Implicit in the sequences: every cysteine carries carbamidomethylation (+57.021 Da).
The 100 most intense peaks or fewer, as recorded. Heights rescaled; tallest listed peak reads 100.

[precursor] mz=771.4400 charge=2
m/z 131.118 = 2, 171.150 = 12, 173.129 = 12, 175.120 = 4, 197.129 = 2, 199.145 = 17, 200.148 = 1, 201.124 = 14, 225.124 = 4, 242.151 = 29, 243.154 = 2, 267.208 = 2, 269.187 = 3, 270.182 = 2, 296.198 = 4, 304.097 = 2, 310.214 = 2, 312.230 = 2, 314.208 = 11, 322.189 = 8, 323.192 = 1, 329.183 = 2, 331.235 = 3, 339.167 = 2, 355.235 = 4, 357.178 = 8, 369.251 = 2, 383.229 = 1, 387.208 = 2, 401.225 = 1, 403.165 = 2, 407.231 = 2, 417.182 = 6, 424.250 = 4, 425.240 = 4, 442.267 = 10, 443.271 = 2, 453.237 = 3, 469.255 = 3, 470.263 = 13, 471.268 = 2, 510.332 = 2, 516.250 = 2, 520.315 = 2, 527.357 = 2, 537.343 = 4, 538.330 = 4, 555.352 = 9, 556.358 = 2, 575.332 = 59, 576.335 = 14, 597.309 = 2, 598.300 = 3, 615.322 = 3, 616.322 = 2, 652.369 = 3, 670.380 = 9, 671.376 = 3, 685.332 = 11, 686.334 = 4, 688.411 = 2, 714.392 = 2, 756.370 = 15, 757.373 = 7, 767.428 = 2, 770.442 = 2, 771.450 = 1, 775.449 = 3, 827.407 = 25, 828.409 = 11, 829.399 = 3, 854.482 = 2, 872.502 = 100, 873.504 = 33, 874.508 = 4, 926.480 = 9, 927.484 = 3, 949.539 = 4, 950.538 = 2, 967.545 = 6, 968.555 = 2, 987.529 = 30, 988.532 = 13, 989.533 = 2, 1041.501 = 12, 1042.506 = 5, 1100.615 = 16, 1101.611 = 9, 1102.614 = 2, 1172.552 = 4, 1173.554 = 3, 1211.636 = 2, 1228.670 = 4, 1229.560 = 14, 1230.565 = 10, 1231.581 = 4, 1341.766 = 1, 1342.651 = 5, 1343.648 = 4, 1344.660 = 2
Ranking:
1) SILQLDPSIPGVFR [confident]
Mods: none
Precursor mass error: +2.7 ppm
Share of listed intensity explained: 64%
Bond coverage: 10 of 13
Protein: V-type proton ATPase 116 kDa subunit a 2 (ATP6V0A2, Q9Y487)
Residues: 513-526
Taxon: Homo sapiens
Neutral mass: 1540.865 Da
Order not shown by the fragments: S1-I2, P10-V12
Fragment ions:
173.129 → a2+
175.120 → y1+
201.124 → b2+
242.151 → internal LQ
243.154 → internal LQ isotope
296.198 → b3-H2O+
314.208 → b3+
322.189 → y2+
323.192 → y2+ isotope
355.235 → internal ILQ
357.178 → internal QLD
425.240 → b4-NH3+
442.267 → b4+
443.271 → b4+ isotope
470.263 → internal LQLD
471.268 → internal LQLD isotope
527.357 → a5+
537.343 → b5-H2O+
538.330 → b5-NH3+
555.352 → b5+
556.358 → b5+ isotope
575.332 → y5+
576.335 → y5+ isotope
652.369 → b6-H2O+
670.380 → b6+
688.411 → y6+
767.428 → b7+
775.449 → y7+
872.502 → y8+
873.504 → y8+ isotope
874.508 → y8+ 2nd isotope
949.539 → b9-H2O+
950.538 → b9-H2O+ isotope
967.545 → b9+
968.555 → b9+ isotope
987.529 → y9+
988.532 → y9+ isotope
989.533 → y9+ 2nd isotope
1100.615 → y10+
1101.611 → y10+ isotope
1102.614 → y10+ 2nd isotope
1211.636 → y11-NH3+
1228.670 → y11+
1341.766 → y12+

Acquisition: Sampled organism(s): Homo sapiens. The experiment used HCD for fragmentation.